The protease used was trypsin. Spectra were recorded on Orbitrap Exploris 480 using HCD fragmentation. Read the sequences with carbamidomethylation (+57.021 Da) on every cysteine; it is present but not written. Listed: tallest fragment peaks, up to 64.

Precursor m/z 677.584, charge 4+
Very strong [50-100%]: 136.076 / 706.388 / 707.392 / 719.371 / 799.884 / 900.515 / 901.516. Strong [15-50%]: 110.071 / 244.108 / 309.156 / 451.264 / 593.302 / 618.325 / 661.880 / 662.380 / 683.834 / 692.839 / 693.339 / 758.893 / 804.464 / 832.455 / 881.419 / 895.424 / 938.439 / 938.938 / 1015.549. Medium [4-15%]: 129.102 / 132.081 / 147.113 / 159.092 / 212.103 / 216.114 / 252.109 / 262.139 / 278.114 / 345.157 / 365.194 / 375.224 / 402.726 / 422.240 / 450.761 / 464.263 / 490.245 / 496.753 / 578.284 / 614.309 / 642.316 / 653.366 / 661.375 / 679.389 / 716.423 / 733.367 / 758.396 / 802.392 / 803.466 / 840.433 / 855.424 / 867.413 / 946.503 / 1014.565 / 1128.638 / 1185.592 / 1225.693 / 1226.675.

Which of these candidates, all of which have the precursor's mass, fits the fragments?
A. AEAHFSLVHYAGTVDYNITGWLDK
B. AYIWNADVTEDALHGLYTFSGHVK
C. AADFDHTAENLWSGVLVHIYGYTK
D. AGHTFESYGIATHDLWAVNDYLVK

A, which is AEAHFSLVHYAGTVDYNITGWLDK. Matches (b and y ions) = 14 for A, 1 for B, 1 for C and 1 for D.

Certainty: high
Peak labels:
799.88 b15^2+
136.08 imm(Y)
719.37 y6
618.33 y5
938.94 b17^2+ isotope
683.83 b13-18^2+
938.44 b17^2+
693.34 b13^2+ isotope
692.84 b13^2+
832.46 y7
110.07 imm(H)
881.42 b16^2+
375.22 y3
496.75 b9^2+
159.09 imm(W)
262.14 y2
733.37 b14-18^2+
642.32 b12^2+
946.50 y8
578.28 b10^2+
147.11 y1
129.10 y1-18
345.16 internal-TGW
Probable co-eluting peptide: NHLVEIPPNLPSSLVELR, charge 3, m/z 676.38; its peaks: b2 252.11, b3 365.19, b4 464.26, b5 593.30, b6 706.39, y7 803.47, y8 900.52